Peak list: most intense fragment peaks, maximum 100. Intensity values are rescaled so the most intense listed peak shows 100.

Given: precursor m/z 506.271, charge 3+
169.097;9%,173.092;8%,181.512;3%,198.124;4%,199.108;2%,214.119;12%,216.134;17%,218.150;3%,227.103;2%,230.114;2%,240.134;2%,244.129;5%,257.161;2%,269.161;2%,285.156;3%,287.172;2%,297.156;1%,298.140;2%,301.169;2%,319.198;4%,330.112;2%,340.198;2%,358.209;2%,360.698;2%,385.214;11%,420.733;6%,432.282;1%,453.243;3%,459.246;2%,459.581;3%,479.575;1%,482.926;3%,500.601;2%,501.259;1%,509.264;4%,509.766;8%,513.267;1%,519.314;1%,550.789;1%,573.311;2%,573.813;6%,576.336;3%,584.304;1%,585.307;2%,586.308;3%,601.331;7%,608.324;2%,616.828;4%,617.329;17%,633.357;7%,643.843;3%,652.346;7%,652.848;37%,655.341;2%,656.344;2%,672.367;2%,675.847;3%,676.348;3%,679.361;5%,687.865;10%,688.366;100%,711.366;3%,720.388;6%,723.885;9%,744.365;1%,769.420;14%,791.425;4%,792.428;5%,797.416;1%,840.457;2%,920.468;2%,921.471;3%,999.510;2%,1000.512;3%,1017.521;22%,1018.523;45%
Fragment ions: 218.150: y2; 319.198: y3; 432.282: y4; 519.314: y5; 576.336: y6; 633.357: y7; 720.388: y8; 360.698: y8^2; 791.425: y9; 920.468: y10; 1017.521: y11; 509.264: y11^2; 573.311: y12^2; 616.828: y13^2; 652.346: y14^2; 687.865: y15^2; 214.119: b3; 285.156: b4; 797.416: b9; 999.510: y11-H2O; 257.161: a4; 769.420: a9; 230.114: int. AAS; 269.161: int. ASK-H2O; 287.172: int. ASK; 298.140: int. PEA; 358.209: int. AASK
ID: AAAASKPEASGGSLTAK (near certain)
Modified residues: none
Molecular formula: C63H109N19O24
Calculated mass: 1515.7893 Da
Bond coverage: 14 of 16
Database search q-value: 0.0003
From protein: Cilia- and flagella-associated protein 36 (CHLRE_09g395250v5, A0A2K3DD80)
Location: 115-131
Organism: Chlamydomonas reinhardtii
Precursor neutral mass: 1515.791 Da
Order not fixed by the main ion series: A16-K17

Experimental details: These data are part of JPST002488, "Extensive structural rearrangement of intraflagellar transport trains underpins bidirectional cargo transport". The sample was taken from Chlamydomonas reinhardtii. Cleaved with trypsin. The experiment used Orbitrap Eclipse as its mass spectrometer.